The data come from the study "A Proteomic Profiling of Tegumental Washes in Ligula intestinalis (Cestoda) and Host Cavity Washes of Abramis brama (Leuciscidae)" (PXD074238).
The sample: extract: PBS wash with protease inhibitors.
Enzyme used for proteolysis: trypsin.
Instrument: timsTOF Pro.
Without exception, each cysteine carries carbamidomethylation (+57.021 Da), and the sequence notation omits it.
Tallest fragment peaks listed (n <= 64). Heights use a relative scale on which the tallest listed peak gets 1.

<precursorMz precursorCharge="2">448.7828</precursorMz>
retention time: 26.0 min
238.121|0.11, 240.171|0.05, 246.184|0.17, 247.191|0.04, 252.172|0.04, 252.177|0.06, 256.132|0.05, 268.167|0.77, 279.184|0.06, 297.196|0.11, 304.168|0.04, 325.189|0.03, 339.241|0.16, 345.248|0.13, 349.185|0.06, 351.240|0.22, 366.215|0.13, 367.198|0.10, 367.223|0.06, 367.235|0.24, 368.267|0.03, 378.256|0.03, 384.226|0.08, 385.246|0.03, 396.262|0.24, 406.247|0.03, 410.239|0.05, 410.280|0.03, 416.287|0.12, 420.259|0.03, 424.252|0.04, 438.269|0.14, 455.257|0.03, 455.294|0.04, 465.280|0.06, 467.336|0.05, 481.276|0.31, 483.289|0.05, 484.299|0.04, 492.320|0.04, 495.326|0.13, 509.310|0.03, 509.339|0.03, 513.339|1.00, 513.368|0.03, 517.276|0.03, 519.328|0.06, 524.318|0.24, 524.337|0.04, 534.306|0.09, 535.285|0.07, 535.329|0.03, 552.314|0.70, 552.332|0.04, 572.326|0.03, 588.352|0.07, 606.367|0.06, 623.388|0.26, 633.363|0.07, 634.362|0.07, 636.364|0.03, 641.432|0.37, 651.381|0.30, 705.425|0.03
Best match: [Formyl]-NLKPAVVK (0.90)
Mods: formylation on the N-terminus; Chemical formula: C41H73N11O11; Calculated mass: 895.5491 Da; Backbone bonds with an ion: 5 of 7; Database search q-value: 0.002; Order taken from the database: N1-L2, V7-K8
Fragment annotation:
246.184 → y2 +VK
345.248 → y3 +V
416.287 → y4 +A
513.339 → y5 +P
641.432 → y6 +K
256.132 → b2 +[Formyl]-NL
384.226 → b3 +K
481.276 → b4 +P
552.314 → b5 +A
651.381 → b6 +V
238.121 → b2-H2O
366.215 → b3-H2O
367.198 → b3-NH3
534.306 → b5-H2O
535.285 → b5-NH3
633.363 → b6-H2O
634.362 → b6-NH3
524.318 → a5
623.388 → a6
268.167 → internal PAV
339.241 → internal LKP
367.235 → internal PAVV
396.262 → internal KPAV